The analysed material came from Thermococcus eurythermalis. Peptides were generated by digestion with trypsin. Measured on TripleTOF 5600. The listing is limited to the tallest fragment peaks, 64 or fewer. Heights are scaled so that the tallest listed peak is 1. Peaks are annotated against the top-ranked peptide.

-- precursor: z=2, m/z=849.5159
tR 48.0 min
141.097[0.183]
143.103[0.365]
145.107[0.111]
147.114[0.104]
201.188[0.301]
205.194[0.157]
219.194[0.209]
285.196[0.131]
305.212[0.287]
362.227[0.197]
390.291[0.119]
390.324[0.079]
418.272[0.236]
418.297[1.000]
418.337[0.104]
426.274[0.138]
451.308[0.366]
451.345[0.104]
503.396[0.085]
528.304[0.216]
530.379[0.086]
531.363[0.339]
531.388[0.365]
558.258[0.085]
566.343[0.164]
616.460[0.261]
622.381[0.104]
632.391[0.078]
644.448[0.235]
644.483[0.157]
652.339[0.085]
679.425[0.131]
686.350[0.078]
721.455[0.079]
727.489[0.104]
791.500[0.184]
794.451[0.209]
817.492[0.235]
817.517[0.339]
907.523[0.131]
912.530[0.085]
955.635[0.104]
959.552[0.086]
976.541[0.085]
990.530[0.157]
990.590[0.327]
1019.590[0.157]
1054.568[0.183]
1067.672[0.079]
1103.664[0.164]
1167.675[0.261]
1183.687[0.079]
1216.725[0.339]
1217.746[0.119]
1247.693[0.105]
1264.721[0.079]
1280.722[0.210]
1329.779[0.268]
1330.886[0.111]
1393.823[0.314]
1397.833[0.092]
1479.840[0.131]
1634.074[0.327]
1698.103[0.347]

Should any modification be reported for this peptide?
Yes, the peptide has an iTRAQ 8-plex tag on the N-terminus, oxidation on M4 and an iTRAQ 8-plex tag on K9.

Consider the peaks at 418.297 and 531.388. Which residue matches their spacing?
The gap is 113.091, which matches leucine or isoleucine (L/I), residue mass 113.084.

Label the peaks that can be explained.
tag ion: 305.212
a1: 390.291
b1: 418.297
y1: 451.308
a2: 503.396
b2: 531.388
y2: 566.343
a3: 616.460
b3: 644.448
y3: 679.425
b4-CH4SO: 727.489
b4: 791.500
y4: 794.451
p-CH4SO++: 817.517
y5: 907.523
b6: 1019.590
y6: 1054.568
y7-CH4SO: 1103.664
y7: 1167.675
y8-CH4SO: 1216.725
y8-CH4SO iso1: 1217.746
b8: 1247.693
y8: 1280.722

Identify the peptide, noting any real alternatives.
(itraq8)-LLIM(ox)IDLDK(itraq8)
Reliability: 99%

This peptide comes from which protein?
Chemotaxis protein CheW (TEU_11665, A0A097QWQ7), residues 132 to 140.